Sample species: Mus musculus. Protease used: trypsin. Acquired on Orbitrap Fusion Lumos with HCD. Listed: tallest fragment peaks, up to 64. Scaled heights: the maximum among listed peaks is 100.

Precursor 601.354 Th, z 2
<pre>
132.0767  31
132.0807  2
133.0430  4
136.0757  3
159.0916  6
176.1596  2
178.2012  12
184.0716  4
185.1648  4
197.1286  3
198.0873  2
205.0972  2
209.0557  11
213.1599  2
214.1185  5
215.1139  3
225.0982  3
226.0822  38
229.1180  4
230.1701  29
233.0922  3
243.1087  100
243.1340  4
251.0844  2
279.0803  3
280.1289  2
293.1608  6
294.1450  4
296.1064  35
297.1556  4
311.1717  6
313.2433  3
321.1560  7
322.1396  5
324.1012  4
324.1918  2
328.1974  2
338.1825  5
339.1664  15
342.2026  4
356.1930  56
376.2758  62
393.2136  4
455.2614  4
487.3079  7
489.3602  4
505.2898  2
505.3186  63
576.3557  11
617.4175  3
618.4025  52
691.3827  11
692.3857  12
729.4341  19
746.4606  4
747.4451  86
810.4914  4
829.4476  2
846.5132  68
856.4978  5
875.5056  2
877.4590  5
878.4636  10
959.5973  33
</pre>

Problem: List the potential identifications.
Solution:
- NQLVEIEK[TMT6plex]: very strong, 99%

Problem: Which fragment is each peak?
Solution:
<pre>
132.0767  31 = ?
132.0807  2 = ?
133.0430  4 = ?
136.0757  3 = ?
159.0916  6 = ?
176.1596  2 = ?
178.2012  12 = ?
184.0716  4 = ?
185.1648  4 = internal-LV-CO
197.1286  3 = ?
198.0873  2 = ?
205.0972  2 = ?
209.0557  11 = ?
213.1599  2 = internal-LV
214.1185  5 = ?
215.1139  3 = a2+
225.0982  3 = b2-H2O+
226.0822  38 = b2-NH3+
229.1180  4 = internal-VE
230.1701  29 = tag ion
233.0922  3 = ?
243.1087  100 = b2+
243.1340  4 = internal-EI
251.0844  2 = ?
279.0803  3 = ?
280.1289  2 = ?
293.1608  6 = ?
294.1450  4 = ?
296.1064  35 = ?
297.1556  4 = ?
311.1717  6 = ?
313.2433  3 = ?
321.1560  7 = ?
322.1396  5 = ?
324.1012  4 = ?
324.1918  2 = internal-LVE-H2O
328.1974  2 = a3+
338.1825  5 = b3-H2O+
339.1664  15 = b3-NH3+
342.2026  4 = internal-LVE
356.1930  56 = b3+
376.2758  62 = y1+
393.2136  4 = ?
455.2614  4 = b4+
487.3079  7 = y2-H2O+
489.3602  4 = ?
505.2898  2 = ?
505.3186  63 = y2+
576.3557  11 = ?
617.4175  3 = ?
618.4025  52 = y3+
691.3827  11 = ?
692.3857  12 = ?
729.4341  19 = y4-H2O+
746.4606  4 = ?
747.4451  86 = y4+
810.4914  4 = ?
829.4476  2 = ?
846.5132  68 = y5+
856.4978  5 = ?
875.5056  2 = ?
877.4590  5 = ?
878.4636  10 = ?
959.5973  33 = y6+
</pre>

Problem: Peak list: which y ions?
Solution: y1, y2, y3, y4, y5 and y6.